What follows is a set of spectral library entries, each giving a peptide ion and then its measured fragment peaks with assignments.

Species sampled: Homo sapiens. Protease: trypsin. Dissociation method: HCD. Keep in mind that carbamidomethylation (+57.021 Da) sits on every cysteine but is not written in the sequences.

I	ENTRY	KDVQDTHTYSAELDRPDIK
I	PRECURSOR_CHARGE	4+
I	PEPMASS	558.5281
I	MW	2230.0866
1) 260.196 1000 y2
2) 129.102 845 y1-18
3) 147.112 700 y1
4) 187.144 470
5) 884.406 422
6) 130.086 421 y1-17
7) 1047.472 351
8) 239.113 326 internal TH
9) 901.459 306
10) 187.107 303
11) 1148.515 279
12) 743.393 273
13) 237.122 246
14) 922.904 216
15) 136.075 196 imm. Y
16) 1143.598 195 y10
17) 597.296 191
18) 369.187 172 internal DRP
19) 215.139 160
20) 922.407 156
21) 657.970 153 b17(3+)
22) 586.283 150 b5
23) 398.700 146
24) 693.818 144
25) 704.357 144 y12(2+)
26) 572.302 140 y10(2+)
27) 463.219 138 b8(2+)
28) 652.296 135
29) 569.254 124 b5-17
30) 227.102 124 b2-17
31) 244.129 121 b2
32) 797.384 121
33) 435.751 121
34) 856.486 121 y7
35) 412.697 120 b7(2+)
36) 726.335 111
37) 806.847 110
38) 242.186 110 y2-18
39) 440.218 106
40) 646.292 105
//
Probability: 0.99